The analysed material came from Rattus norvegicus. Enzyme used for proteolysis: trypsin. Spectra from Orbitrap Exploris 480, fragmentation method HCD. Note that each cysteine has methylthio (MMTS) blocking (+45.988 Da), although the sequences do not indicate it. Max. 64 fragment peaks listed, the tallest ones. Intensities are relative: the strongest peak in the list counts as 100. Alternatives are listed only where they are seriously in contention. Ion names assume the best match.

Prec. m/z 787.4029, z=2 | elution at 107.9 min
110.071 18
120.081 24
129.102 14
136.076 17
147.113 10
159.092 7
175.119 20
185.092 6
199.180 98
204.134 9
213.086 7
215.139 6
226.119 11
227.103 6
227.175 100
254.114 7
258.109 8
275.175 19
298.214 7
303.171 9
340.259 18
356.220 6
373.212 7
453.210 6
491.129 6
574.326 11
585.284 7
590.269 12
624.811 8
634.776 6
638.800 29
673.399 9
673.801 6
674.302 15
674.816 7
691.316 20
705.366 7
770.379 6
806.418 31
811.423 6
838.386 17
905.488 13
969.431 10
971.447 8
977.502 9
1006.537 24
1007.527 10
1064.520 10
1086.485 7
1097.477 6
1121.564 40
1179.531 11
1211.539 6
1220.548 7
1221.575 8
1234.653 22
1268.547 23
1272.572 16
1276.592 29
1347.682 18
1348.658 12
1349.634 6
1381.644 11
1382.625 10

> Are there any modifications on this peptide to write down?
No reportable modification.

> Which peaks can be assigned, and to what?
{"y1+ +K": 147.113, "y2+ +G": 204.134, "y5+ +QEL": 574.326, "y6+ +V": 673.399, "y9+ +CEI": 1064.520, "y10+ +D": 1179.531, "y10++": 590.269, "y11+ +P": 1276.592, "y11++": 638.800, "b2+ +LL": 227.175, "b3+ +A": 298.214, "y1-H2O+": 129.102, "a2+": 199.180, "PDCE internal": 491.129}

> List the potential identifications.
LLAPDCEIVQELGK
Estimated confidence: high, 99%